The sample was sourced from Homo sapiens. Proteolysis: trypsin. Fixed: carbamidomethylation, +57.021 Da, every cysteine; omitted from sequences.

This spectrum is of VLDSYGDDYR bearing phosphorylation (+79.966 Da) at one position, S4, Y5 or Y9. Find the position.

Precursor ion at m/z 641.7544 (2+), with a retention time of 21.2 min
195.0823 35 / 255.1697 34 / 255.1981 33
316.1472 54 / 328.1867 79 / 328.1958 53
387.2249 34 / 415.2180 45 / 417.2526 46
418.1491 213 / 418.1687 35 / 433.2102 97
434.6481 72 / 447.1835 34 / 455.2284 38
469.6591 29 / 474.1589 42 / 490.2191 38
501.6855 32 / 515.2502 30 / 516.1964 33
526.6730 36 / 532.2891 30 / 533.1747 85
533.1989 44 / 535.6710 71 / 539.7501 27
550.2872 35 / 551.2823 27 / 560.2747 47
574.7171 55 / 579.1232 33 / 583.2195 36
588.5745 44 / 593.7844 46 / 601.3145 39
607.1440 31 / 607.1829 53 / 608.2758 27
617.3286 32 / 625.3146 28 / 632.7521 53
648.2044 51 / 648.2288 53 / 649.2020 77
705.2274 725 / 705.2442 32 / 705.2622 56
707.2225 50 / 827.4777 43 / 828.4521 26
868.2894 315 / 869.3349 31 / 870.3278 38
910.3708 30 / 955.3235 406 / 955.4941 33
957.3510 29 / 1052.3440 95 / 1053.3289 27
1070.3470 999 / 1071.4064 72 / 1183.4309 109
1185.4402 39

With the modification on Y9 there is a fit to y2 at 418.1491, y3 at 533.1747 and y5 at 705.2274; with it on Y5 there is not. A fit to y2 at 418.1491, y5 at 705.2274 and y6 at 868.2894 is obtained with Y9 and not with S4. The peptide is VLDSYGDDY(+79.97)R, with the modification on Y9.

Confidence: 0.99
Fragment matches: b3 at 328.1867, a4 at 387.2249, b4 at 415.2180, y2 at 418.1491, y6^2 at 434.6481, y8-H2O^2 at 526.6730, y3 at 533.1747, y8^2 at 535.6710, b5-H2O at 560.2747, y9-H2O^2 at 583.2195, parent-H2O^2 at 632.7521, y4 at 648.2044, y5 at 705.2274, y6 at 868.2894, y7 at 955.3235, y8-H2O at 1052.3440, y8-NH3 at 1053.3289, y8 at 1070.3470, y9 at 1183.4309